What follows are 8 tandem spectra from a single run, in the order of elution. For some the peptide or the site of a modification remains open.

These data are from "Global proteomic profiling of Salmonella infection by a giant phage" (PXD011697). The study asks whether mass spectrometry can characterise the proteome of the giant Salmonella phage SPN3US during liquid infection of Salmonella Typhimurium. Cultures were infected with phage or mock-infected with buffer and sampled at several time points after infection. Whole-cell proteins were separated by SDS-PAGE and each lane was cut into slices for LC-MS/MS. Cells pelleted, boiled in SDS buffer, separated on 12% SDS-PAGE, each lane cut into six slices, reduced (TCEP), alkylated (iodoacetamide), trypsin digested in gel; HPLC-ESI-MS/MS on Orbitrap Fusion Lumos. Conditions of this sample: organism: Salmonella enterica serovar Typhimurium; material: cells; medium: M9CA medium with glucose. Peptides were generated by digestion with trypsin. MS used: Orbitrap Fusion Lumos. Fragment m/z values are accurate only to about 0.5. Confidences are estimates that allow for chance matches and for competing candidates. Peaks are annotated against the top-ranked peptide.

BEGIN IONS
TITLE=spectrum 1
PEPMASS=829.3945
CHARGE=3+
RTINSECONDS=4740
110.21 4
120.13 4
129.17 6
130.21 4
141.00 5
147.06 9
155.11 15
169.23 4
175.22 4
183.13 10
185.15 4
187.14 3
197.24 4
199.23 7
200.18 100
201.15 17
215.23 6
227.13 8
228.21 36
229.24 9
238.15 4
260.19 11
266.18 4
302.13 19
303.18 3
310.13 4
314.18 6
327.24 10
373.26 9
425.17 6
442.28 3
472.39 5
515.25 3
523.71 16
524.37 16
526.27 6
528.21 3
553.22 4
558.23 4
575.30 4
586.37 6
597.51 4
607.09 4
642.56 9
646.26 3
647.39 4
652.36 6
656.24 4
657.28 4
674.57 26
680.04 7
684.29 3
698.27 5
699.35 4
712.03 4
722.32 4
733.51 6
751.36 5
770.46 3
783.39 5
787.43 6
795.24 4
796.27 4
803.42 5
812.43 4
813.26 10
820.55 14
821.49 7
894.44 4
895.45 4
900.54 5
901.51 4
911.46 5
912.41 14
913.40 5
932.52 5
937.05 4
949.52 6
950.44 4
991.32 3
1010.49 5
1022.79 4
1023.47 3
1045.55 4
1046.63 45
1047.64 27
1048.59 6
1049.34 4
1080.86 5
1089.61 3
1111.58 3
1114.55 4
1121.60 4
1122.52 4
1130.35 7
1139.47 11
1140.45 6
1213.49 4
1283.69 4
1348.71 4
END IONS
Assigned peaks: 147.06 is y1 | 260.19 is y2 | 373.26 is y3 | 472.39 is y4 | 586.37 is y5 | 733.51 is y6 | 820.55 is y7 | 949.52 is y8 | 1046.63 is y9 | 523.71 is y9²⁺ | 674.57 is y12²⁺ | 937.05 is y16²⁺ | 228.21 is b2 | 327.24 is b3 | 442.28 is b4 | 751.36 is b7 | 1010.49 is b9 | 1139.47 is b10 | 647.39 is b12²⁺ | 932.52 is y8-NH3 | 425.17 is b4-NH3 | 200.18 is a2 | 120.13 is immonium F | 821.49 is y7+i | 950.44 is y8+i | 1047.64 is y9+i | 1140.45 is b10+i
Interpretation: NIVDGN[+0.9840]HQMEPGM[+15.9949]PESFNVLLK, highly likely, 90%

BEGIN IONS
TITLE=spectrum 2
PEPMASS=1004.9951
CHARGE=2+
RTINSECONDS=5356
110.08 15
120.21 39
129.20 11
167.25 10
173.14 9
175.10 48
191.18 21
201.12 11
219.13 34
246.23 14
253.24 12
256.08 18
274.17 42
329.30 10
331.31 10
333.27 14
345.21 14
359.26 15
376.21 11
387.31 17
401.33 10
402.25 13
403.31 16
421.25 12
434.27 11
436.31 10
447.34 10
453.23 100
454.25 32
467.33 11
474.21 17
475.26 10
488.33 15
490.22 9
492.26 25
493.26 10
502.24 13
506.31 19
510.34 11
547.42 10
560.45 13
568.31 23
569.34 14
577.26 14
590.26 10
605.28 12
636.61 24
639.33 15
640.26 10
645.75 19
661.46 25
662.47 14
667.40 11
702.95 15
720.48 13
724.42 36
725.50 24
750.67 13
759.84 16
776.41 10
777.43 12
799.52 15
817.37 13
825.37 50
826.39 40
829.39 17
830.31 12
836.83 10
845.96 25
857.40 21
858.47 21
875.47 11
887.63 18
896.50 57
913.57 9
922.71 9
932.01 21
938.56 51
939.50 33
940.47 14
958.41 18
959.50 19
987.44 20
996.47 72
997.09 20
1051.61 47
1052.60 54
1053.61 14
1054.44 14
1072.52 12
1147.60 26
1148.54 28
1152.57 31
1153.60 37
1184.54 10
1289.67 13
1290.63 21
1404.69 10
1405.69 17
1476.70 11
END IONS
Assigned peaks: nothing assigned
Interpretation: no confident match

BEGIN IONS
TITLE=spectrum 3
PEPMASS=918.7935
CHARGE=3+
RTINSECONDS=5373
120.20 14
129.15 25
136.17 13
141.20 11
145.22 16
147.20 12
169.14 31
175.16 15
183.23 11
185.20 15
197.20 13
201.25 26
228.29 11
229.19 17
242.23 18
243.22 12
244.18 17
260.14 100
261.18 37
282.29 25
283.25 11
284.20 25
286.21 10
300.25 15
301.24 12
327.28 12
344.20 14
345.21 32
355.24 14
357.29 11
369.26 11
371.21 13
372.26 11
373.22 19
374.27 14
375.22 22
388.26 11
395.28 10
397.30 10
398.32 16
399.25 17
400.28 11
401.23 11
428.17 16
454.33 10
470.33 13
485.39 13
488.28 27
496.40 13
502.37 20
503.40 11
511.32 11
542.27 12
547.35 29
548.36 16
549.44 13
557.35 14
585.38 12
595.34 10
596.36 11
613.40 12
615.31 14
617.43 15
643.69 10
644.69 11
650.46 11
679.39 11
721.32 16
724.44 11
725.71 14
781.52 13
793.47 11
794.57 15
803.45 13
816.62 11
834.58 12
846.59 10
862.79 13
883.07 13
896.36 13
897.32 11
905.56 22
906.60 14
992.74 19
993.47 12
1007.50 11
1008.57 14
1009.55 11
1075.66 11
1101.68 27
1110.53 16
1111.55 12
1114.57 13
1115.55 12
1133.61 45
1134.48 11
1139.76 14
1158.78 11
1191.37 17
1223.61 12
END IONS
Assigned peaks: 147.20 is y1 | 1008.57 is y9 | 1133.61 is y20²⁺ | 1191.37 is y21²⁺ | 145.22 is b2 | 260.14 is b3 | 373.22 is b4 | 488.28 is b5 | 585.38 is b6 | 129.15 is y1-H2O | 355.24 is b4-H2O | 345.21 is a4 | 794.57 is y14²⁺ or y21³⁺ | 120.20 is immonium F | 1009.55 is y9+i
Interpretation: SGDIDPAIIFHLHDTLGM[+15.9949]SVDEINK selected as M+1, highly likely, 90%

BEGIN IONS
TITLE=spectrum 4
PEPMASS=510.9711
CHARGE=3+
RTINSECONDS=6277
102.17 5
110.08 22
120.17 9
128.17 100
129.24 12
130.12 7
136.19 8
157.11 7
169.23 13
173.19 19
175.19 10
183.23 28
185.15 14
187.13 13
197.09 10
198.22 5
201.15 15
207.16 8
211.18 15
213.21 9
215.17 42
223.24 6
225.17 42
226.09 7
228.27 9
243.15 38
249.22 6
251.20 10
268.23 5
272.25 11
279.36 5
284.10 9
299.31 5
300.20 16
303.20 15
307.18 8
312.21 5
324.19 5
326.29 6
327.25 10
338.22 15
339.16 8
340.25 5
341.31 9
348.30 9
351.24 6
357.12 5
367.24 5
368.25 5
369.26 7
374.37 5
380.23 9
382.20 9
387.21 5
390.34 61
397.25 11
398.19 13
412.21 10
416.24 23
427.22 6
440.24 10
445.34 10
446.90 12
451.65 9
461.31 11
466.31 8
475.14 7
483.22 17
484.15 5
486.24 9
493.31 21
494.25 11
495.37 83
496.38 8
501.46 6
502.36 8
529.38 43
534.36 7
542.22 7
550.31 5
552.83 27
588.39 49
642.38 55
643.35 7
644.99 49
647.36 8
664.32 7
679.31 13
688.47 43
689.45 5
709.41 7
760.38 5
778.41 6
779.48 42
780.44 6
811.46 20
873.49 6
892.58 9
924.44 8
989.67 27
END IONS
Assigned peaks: 175.19 is y1 | 303.20 is y3 | 416.24 is y4 | 529.38 is y5 | 642.38 is y6 | 779.48 is y7 | 390.34 is y7²⁺ | 892.58 is y8 | 446.90 is y8²⁺ | 989.67 is y9 | 495.37 is y9²⁺ | 552.83 is y10²⁺ | 588.39 is y11²⁺ | 644.99 is y12²⁺ | 688.47 is y13²⁺ | 243.15 is b2 | 427.22 is b4 | 542.22 is b5 | 445.34 is b8²⁺ | 157.11 is y1-H2O | 225.17 is b2-H2O | 338.22 is b3-H2O | 128.17 is a1 | 215.17 is a2 | 110.08 is immonium H | 780.44 is y7+i
Interpretation: [+42.0106]-ISLADPLHLILGAR, more likely than not, 75%

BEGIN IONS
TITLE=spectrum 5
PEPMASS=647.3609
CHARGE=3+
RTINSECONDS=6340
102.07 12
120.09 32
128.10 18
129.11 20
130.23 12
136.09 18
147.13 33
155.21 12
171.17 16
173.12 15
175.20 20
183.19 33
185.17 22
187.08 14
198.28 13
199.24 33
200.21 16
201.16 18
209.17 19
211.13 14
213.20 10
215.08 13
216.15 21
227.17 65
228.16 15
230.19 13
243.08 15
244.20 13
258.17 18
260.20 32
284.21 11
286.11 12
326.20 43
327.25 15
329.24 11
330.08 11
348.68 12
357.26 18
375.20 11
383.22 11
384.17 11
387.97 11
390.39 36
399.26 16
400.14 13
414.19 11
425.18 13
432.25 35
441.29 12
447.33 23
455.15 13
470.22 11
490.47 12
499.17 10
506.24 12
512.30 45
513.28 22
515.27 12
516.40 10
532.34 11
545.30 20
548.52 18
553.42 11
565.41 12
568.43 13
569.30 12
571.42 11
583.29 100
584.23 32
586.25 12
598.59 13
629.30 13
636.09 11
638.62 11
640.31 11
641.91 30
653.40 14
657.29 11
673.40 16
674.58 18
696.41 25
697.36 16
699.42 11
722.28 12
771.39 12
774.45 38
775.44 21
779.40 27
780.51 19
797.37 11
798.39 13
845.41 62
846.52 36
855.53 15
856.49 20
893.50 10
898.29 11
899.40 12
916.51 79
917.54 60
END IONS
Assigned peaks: 147.13 is y1 | 260.20 is y2 | 375.20 is y3 | 432.25 is y4 | 545.30 is y5 | 673.40 is y6 | 774.45 is y7 | 845.41 is y8 | 916.51 is y9 | 515.27 is y10²⁺ | 227.17 is b2 | 326.20 is b3 | 383.22 is b4 | 512.30 is b5 | 583.29 is b6 | 696.41 is b7 | 797.37 is b8 | 548.52 is b11²⁺ | 129.11 is y1-H2O | 357.26 is y3-H2O | 209.17 is b2-H2O | 128.10 is a1 | 199.24 is a2 | 779.40 is y15²⁺ or b8-H2O | 584.23 is b6+i | 775.44 is y7+i | 846.52 is y8+i
Interpretation: [+42.0106]-LAVGEALTNIAATQIGDIK, highly likely, 85%

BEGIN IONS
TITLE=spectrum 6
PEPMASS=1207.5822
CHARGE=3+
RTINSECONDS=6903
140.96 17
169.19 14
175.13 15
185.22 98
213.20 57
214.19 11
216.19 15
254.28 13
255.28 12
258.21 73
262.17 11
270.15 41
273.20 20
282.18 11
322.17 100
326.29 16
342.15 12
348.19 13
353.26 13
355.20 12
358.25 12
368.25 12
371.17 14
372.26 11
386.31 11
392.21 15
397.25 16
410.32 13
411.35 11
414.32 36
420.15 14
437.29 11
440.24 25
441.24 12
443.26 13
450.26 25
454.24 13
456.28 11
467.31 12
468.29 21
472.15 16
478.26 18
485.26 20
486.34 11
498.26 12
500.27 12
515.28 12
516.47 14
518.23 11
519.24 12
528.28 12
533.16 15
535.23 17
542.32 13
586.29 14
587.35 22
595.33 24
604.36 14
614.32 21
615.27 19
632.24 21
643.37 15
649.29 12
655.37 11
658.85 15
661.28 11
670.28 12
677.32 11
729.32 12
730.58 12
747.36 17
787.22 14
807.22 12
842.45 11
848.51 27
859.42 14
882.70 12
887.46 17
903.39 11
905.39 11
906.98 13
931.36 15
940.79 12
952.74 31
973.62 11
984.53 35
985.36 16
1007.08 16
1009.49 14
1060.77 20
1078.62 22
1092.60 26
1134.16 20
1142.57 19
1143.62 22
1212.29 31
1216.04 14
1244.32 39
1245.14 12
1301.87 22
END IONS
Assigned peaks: 175.13 is y1 | 322.17 is y2 | 848.51 is y7 | 1142.57 is y9 | 984.53 is y17²⁺ | 1092.60 is y19²⁺ | 1244.32 is y22²⁺ | 1301.87 is y23²⁺ | 213.20 is b2 | 270.15 is b3 | 371.17 is b4 | 485.26 is b5 | 632.24 is b6 | 747.36 is b7 | 905.39 is b17²⁺ | 420.15 is y3-NH3 | 353.26 is b4-H2O | 468.29 is b5-NH3 | 614.32 is b6-H2O | 729.32 is b7-H2O | 185.22 is a2 | 604.36 is a6
Interpretation: VLGTNFDGSQN[+0.9840]GVFTDRPGVLSTDFFANLLDM[+15.9949]R, highly likely, 95%

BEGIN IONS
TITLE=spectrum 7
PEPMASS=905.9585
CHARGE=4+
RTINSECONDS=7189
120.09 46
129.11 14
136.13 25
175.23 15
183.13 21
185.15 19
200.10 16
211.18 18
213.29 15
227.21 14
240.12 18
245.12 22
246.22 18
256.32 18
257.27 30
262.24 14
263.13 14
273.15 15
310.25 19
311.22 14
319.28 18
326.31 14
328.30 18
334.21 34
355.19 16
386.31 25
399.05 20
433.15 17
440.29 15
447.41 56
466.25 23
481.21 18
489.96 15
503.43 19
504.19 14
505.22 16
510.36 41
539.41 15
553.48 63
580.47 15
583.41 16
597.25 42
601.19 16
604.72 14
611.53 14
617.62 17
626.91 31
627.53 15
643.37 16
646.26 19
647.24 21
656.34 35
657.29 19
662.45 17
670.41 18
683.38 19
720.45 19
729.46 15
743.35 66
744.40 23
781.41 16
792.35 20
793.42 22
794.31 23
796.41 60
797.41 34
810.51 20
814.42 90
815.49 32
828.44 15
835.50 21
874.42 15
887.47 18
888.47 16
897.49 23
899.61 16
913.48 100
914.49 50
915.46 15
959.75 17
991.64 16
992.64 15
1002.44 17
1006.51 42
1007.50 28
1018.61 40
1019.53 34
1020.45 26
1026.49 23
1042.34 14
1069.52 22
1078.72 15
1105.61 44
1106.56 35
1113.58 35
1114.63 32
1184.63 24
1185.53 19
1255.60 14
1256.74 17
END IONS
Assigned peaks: 175.23 is y1 | 262.24 is y2 | 319.28 is y3 | 466.25 is y4 | 656.34 is y5 | 743.35 is y6 | 814.42 is y7 | 913.48 is y8 | 1026.49 is y9 | 1113.58 is y10 | 1184.63 is y11 | 1255.60 is y12 | 1018.61 is y19²⁺ | 683.38 is b6 | 796.41 is b7 | 447.41 is b8²⁺ | 1006.51 is b9 | 1105.61 is b10 | 553.48 is b10²⁺ | 626.91 is b11²⁺ | 662.45 is b12²⁺ | 793.42 is b14²⁺ | 899.61 is b16²⁺ | 991.64 is b18²⁺ | 245.12 is y2-NH3 | 120.09 is immonium F | 657.29 is y5+i | 744.40 is y6+i | 797.41 is b7+i | 815.49 is y7+i | 914.49 is y8+i | 1007.50 is b9+i | 1106.56 is b10+i | 1185.53 is y11+i
Interpretation: DNRPVTLPIVFADM[+15.9949]PDLAQQQAASIVASW[+3.9949]FGSR, highly likely, 90%

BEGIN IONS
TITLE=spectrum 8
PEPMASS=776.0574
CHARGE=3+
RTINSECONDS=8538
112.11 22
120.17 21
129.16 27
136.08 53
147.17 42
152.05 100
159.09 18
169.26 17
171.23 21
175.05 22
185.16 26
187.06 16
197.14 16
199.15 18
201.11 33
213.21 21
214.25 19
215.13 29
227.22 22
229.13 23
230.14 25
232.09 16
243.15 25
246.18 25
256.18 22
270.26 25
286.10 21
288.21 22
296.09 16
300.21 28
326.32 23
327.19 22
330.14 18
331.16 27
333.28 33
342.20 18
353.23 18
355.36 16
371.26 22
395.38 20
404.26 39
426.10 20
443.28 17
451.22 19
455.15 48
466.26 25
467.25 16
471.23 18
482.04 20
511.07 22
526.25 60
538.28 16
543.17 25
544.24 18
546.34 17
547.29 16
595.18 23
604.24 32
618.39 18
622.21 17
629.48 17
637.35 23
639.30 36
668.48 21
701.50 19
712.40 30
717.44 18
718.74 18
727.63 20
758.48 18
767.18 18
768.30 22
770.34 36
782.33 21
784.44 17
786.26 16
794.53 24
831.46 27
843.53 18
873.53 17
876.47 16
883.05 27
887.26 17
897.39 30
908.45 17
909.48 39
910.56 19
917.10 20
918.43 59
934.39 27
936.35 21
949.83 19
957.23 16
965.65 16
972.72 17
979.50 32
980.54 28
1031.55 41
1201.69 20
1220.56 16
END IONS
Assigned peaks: 147.17 is y1 | 333.28 is y2 | 404.26 is y3 | 604.24 is y5 | 717.44 is y6 | 831.46 is y7 | 918.43 is y8 | 1031.55 is y9 | 1201.69 is y11 | 256.18 is b2 | 455.15 is b4 | 526.25 is b5 | 639.30 is b6 | 768.30 is b7 | 897.39 is b8 | 770.34 is p-H2O³⁺ | 159.09 is immonium W
Interpretation: [+26.0157]-NDAQAIEEVEGLLSNIAEAWK, highly likely, 85%